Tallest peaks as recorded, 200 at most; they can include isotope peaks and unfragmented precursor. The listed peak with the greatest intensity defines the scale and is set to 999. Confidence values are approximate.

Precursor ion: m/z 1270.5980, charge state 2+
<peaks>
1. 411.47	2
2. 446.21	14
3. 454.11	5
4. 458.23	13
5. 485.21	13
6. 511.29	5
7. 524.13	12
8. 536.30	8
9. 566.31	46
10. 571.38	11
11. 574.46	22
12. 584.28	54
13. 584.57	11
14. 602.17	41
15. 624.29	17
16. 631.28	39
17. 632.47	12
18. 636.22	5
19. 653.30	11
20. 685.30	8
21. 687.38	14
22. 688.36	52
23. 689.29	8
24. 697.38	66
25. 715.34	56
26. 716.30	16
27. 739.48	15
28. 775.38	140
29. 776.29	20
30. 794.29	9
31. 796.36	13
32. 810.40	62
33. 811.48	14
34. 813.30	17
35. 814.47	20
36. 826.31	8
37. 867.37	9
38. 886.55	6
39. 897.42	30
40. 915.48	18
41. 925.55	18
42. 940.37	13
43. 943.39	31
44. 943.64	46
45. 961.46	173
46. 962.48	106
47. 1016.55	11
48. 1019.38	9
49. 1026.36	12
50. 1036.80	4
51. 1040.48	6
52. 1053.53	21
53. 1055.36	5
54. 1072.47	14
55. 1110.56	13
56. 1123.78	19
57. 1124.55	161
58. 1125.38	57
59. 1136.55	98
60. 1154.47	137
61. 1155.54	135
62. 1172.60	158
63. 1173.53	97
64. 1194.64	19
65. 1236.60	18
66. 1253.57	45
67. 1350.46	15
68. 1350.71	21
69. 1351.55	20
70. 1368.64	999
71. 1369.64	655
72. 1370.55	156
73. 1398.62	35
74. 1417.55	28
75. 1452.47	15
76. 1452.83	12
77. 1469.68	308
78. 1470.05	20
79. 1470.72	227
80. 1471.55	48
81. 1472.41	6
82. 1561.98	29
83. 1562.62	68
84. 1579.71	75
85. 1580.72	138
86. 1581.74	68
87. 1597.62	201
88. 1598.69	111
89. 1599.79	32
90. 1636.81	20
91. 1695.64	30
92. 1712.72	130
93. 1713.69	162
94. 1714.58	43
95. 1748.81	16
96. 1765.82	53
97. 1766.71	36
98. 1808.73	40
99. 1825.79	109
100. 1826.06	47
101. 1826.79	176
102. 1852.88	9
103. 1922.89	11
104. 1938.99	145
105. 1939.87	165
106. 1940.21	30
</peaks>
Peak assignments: 631.28 = y6; 688.36 = y7 +G; 775.38 = y8 +S; 961.46 = y10 +GE; 1124.55 = y11 +Y; 1368.64 = y13 +PF; 1469.68 = y14 +T; 1597.62 = y15 +Q; 1712.72 = y16 +D; 1825.79 = y17 +L; 1938.99 = y18 +I; 602.17 = b7; 715.34 = b8 +I; 1172.60 = b12; 1636.81 = b16; 1765.82 = b17 +E; 1852.88 = b18 +S; 1253.57 = y12-18; 1350.71 = y13-18; 1580.72 = y15-17; 1695.64 = y16-17; 1808.73 = y17-17; 584.28 = b7-18; 697.38 = b8-18; 810.40 = b9-18; 1053.53 = b11-18; 1154.47 = b12-18; 1398.62 = b14-18; 1562.62 = b15-17; 632.47 = y6 13C; 689.29 = y7 13C; 716.30 = b8 13C; 776.29 = y8 13C; 811.48 = b9-18 13C; 962.48 = y10 13C; 1125.38 = y11 13C; 1173.53 = b12 13C; 1369.64 = y13 13C; 1581.74 = y15-17 13C; 1598.69 = y15 13C; 1713.69 = y16 13C; 1766.71 = b17 13C; 1939.87 = y18 13C
Peptide candidates:
1) AGETGSVILDQTPFYGESGGQVGDR, very strong, 99%
Chemical formula: C108H166N30O41; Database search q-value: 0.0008; Precursor neutral mass: 2539.181 Da; Order taken from the database: A1-V7, P13-F14, G20-R25

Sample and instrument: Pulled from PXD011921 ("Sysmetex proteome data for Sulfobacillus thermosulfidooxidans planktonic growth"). The peptides come from proteins digested with trypsin. Instrument = LTQ Orbitrap Elite. Expect fragment mass errors of up to 0.5 m/z.